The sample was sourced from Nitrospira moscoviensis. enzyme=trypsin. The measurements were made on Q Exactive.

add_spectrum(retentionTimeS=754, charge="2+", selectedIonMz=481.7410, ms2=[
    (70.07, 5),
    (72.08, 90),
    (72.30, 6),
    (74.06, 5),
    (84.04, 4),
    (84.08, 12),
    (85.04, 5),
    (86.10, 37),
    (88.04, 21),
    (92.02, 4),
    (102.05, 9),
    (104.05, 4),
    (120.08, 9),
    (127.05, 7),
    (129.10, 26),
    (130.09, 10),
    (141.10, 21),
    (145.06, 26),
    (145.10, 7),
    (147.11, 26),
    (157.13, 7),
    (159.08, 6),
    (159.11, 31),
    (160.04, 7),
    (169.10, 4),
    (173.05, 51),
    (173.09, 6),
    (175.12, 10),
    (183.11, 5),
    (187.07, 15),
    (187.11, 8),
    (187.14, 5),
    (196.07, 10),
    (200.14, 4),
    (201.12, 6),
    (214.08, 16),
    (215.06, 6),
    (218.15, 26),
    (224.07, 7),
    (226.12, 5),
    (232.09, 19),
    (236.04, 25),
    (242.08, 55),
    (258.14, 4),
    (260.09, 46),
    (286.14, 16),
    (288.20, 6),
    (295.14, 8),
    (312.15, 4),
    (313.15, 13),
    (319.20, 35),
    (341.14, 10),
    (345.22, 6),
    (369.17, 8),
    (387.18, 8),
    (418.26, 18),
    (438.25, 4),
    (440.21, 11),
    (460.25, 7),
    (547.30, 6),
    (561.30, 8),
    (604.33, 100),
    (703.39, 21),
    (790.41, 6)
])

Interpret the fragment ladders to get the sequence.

A neutral mass of 961.467 Da follows from the precursor at m/z 481.7410 with charge 2+.

Reading the y ions from the C-terminus, with water plus a proton (19.018) as the start:
y1 147.11: +128.09 = K
y2 218.15: +71.04 = A
y3 319.20: +101.05 = T
y4 418.26: +99.06 = V
y5 547.30: +129.04 = E
y6 604.33: +57.03 = G
y7 703.39: +99.06 = V
Delta (MH+ - last y): 259.08 = a gap consistent with M + Q

From the N-terminus, the b series, with one proton (1.007) as its origin:
b2 173.05: +172.04 = a gap consistent with D + G
b3 260.09: +87.04 = S

That gives <gap 172.04>SVGEVTAK; these steps do not settle the rest.

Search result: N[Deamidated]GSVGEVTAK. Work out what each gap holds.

Gap 172.04 -> N[Deamidated]G (172.048)
Total: 961.472 Da calculated, 961.467 Da from the precursor.

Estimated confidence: near certain
Assigned peaks: 147.11 -> y1+, 218.15 -> y2+, 319.20 -> y3+, 418.26 -> y4+, 547.30 -> y5+, 604.33 -> y6+, 703.39 -> y7+, 173.05 -> b2+, 260.09 -> b3+, 129.10 -> y1-H2O+, 130.09 -> y1-NH3+, 200.14 -> y2-H2O+, 201.12 -> y2-NH3+, 242.08 -> b3-H2O+, 341.14 -> b4-H2O+, 88.04 -> a1+, 145.06 -> a2+, 232.09 -> a3+, 145.10 -> internal TA-CO, 159.08 -> internal GE-CO, 159.11 -> internal SV-CO, 169.10 -> internal SV-H2O, 173.09 -> internal TA, 187.07 -> internal GE, 187.11 -> internal SV, 286.14 -> internal VGE, 387.18 -> internal GEVT, 72.08 -> Imm-V, 74.06 -> Imm-T, 84.04 -> Imm-E-H2O, 84.08 -> Imm-K-NH3, 102.05 -> Imm-E